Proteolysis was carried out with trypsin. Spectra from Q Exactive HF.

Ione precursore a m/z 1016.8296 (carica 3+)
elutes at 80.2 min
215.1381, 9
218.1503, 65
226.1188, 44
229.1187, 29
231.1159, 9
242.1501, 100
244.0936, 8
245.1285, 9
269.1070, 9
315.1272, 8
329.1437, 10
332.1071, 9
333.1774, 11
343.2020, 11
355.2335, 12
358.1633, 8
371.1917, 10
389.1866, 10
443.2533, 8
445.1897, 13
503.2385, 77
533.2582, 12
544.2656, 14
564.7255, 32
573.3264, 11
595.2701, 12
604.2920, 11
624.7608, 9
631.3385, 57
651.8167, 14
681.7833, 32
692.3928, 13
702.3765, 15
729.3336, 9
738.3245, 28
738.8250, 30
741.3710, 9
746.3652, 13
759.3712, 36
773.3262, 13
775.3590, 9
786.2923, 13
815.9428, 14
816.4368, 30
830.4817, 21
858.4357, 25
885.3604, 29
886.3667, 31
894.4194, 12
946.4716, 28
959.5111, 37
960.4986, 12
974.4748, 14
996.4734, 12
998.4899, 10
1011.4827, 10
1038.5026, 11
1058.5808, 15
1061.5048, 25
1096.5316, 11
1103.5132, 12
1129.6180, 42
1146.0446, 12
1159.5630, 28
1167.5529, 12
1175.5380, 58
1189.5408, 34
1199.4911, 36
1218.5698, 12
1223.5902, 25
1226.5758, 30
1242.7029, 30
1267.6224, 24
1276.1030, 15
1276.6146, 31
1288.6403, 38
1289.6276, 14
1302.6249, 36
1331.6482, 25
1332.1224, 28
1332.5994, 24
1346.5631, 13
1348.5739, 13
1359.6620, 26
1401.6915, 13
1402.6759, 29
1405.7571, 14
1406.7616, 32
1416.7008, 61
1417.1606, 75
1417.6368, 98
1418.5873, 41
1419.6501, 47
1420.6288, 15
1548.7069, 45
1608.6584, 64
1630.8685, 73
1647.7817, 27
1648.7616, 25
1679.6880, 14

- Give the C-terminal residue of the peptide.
  R = arginine.

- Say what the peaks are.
  231.1159 -> b_2, 332.1071 -> internal-SDE, 358.1633 -> internal-DEL, 445.1897 -> internal-SDEL, 503.2385 -> y_4, 595.2701 -> b_11^2, 631.3385 -> y_5, 651.8167 -> b_12^2, 729.3336 -> y_6-NH3, 741.3710 -> b_7-H2O, 746.3652 -> y_6, 759.3712 -> b_7, 858.4357 -> b_8, 946.4716 -> y_8, 1061.5048 -> y_9, 1175.5380 -> y_10, 1189.5408 -> b_11, 1288.6403 -> y_11, 1302.6249 -> b_12, 1401.6915 -> b_13, 1419.6501 -> y_12, 1548.7069 -> y_13, 1647.7817 -> y_14

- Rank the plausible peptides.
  {"VMDDGKLVSDELVVEMINDSLDKPAC[Carbamidomethyl]R": "99%"}

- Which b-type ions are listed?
  b2, b7, b8, b11, b12 and b13.

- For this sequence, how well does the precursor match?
  Taking 1016.8277 as the calculated m/z, the error equals +1.8 ppm.

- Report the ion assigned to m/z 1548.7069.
  What appears at m/z 1548.7069 is y_13, namely the last 13 residues (EMINDSLDKPACR), charge 1+.

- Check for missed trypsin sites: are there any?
  1, on the C-terminal side of K6.